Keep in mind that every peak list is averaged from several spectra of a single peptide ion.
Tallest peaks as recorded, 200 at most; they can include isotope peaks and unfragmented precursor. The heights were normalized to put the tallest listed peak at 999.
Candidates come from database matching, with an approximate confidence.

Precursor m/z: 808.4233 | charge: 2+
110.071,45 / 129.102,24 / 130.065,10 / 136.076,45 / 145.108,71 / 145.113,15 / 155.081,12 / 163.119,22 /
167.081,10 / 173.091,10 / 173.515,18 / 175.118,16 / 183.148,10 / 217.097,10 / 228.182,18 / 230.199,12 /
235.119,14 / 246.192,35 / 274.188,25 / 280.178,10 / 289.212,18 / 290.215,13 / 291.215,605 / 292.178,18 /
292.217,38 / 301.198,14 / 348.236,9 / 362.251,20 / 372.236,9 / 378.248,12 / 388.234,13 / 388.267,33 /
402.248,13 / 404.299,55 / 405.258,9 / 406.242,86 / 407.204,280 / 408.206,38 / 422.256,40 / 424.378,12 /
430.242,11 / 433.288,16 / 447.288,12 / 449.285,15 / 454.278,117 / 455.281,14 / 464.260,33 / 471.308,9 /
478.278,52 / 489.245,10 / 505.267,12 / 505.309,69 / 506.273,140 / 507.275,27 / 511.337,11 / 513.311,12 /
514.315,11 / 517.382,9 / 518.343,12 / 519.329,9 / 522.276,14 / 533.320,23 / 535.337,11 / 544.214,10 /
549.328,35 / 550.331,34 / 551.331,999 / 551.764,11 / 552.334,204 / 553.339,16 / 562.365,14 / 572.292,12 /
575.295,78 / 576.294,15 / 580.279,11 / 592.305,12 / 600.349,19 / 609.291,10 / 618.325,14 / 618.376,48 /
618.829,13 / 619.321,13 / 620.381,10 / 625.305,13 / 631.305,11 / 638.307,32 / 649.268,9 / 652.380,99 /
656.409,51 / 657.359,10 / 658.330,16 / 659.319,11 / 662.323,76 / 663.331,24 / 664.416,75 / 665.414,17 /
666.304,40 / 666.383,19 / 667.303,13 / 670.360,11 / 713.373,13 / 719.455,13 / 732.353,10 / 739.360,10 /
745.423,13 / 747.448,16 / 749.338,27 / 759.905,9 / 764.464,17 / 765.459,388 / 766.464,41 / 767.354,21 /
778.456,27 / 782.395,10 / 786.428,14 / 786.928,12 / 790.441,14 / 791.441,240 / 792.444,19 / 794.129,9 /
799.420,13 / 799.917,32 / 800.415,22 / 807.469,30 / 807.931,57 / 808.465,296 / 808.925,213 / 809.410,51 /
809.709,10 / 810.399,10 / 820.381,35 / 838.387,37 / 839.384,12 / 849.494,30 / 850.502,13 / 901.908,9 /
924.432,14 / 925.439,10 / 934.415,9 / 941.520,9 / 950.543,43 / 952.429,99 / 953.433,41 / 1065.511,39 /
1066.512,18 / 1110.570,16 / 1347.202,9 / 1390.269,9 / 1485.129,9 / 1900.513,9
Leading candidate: (+144.10)-FDVC(+57.02)TANIPYK(+144.10) [high, 99%]
Modifications: an iTRAQ 4-plex tag on the N-terminus, carbamidomethylation on C4 and an iTRAQ 4-plex tag on K11
Theoretical neutral mass: 1614.8319 Da
Intensity explained: 52%
Backbone bonds with an ion: 10 of 10
Fragment annotation: immonium Y at 136.076; tag ion at 145.108; TA-H2O internal at 155.081; TA internal at 173.091; y1-NH3 at 274.188; y1 at 291.215; b1 at 292.178; y1 13C at 292.217; b2 at 407.204; b2 13C at 408.206; y2 at 454.278; y2 13C at 455.281; a3 at 478.278; b3 at 506.273; b3 13C at 507.275; y3-H2O at 533.320; y3 at 551.331; y3 13C at 552.334; y3 13C2 at 553.339; a4 at 638.307; y4 at 664.416; y4 13C at 665.414; b4 at 666.304; b4 13C at 667.303; a5 at 739.360; b5-H2O at 749.338; b5 at 767.354; y5 at 778.456; precursor-H2O++ at 799.420; precursor-NH3++ at 799.917; precursor-NH3++ 13C at 800.415; a6 at 810.399; b6-H2O at 820.381; b6 at 838.387; b6 13C at 839.384; y6 at 849.494; y6 13C at 850.502; a7 at 924.432; a7 13C at 925.439; b7-H2O at 934.415; y7 at 950.543; b7 at 952.429; b7 13C at 953.433; b8 at 1065.511; b8 13C at 1066.512; y8 at 1110.570

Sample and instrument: Origin (species): Plasmodium falciparum. The fragments were produced by HCD.